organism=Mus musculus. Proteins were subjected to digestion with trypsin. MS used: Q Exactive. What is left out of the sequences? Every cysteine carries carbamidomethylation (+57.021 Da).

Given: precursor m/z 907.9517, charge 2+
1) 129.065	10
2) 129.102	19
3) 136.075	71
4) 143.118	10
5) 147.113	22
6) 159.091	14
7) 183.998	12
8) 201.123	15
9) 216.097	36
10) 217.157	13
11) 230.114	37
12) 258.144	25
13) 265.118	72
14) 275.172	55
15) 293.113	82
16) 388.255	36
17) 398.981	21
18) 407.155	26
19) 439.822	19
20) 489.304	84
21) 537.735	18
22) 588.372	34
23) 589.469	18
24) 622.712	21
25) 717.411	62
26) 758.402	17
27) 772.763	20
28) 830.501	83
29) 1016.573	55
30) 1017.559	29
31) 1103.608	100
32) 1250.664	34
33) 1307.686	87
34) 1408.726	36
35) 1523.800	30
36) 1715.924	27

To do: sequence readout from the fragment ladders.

Charge 2+ and m/z 907.9517 put the neutral mass of the precursor at 1813.889 Da.

In the y series, reading runs from the C-terminus and begins at water plus a proton (19.018):
y1 147.113: +128.095 = K
y2 275.172: +128.059 = Q
y3 388.255: +113.083 = L/I
y4 489.304: +101.049 = T
y5 588.372: +99.068 = V
y6 717.411: +129.039 = E
y7 830.501: +113.090 = L/I
y8 1016.573: +186.072 = W
y9 1103.608: +87.035 = S
y10 1250.664: +147.056 = F
y11 1307.686: +57.022 = G
y12 1408.726: +101.040 = T
Intact peptide (MH+) less the final y ion: 406.17 = an unread stretch

b series (read from the N-terminus; start 1.007, a proton):
b2 293.113: +292.106 = tentatively E + Y, order unknown
b3 407.155: +114.042 = N

These steps get as far as <gap 292.106>NTGFSWLEVTLQK, leaving the gaps open. L is written for L/I.

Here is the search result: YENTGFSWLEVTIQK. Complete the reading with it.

The gap of 292.106 is YE, calculated 292.106.
The peptide's calculated mass is 1813.889 Da.

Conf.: 0.99
Labelled peaks: y(1)-H2O = 129.102, imm Y = 136.075, y(1) = 147.113, imm W = 159.091, internal VT = 201.123, internal NT = 216.097, y(2)-NH3 = 258.144, a(2) = 265.118, y(2) = 275.172, b(2) = 293.113, y(3) = 388.255, b(3) = 407.155, y(4) = 489.304, y(5) = 588.372, y(6) = 717.411, y(7) = 830.501, y(8) = 1016.573, y(9) = 1103.608, y(10) = 1250.664, y(11) = 1307.686, y(12) = 1408.726